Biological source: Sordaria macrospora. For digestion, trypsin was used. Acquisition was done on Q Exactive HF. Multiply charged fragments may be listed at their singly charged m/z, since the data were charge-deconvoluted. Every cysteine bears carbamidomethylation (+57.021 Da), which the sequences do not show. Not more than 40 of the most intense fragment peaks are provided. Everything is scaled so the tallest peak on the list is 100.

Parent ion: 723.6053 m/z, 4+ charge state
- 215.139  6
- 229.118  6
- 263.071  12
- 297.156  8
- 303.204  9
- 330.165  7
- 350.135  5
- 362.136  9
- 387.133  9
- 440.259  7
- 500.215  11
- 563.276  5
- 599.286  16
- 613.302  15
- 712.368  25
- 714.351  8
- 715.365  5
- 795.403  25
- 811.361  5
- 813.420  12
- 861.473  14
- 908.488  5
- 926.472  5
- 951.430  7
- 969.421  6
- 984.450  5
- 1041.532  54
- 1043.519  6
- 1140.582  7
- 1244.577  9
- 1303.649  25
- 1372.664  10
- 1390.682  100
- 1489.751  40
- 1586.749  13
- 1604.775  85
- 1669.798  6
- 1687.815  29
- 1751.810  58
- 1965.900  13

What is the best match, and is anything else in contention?
VPCELLTLDVM(ox)DVSGEQQHGVQHGVK
Assignment confidence: 0.99

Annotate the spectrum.
y(13): 1390.682
y(15): 1604.775
y(16): 1751.810
b(9): 1041.532
y(14): 1489.751
y(16)-CH4SO: 1687.815
y(12): 1303.649
b(6): 712.368
b(7)-H2O: 795.403
b(5): 599.286
PCELL internal: 613.302
y(8): 861.473
y(18): 1965.900
y(15)-H2O: 1586.749
M(ox)D internal: 263.071
b(7): 813.420
PCEL internal: 500.215
y(13)-H2O: 1372.664
y(3): 303.204
PCE internal: 387.133
DVM(ox) internal: 362.136
PCELLT internal: 714.351
TLD internal: 330.165
b(10): 1140.582
y(4): 440.259
LD internal: 229.118
LT internal: 215.139
b(8)-H2O: 908.488

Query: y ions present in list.
y3, y4, y8, y12, y13, y14, y15, y16 and y18.

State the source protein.
Endoplasmic reticulum-Golgi intermediate compartment protein (SMACR_04901, A0A8S8ZLH8), residues 79 to 104.

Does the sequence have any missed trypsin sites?
Missed sites: 0.

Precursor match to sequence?
The mass error is -1.1 ppm, as the calculated m/z is 723.6061.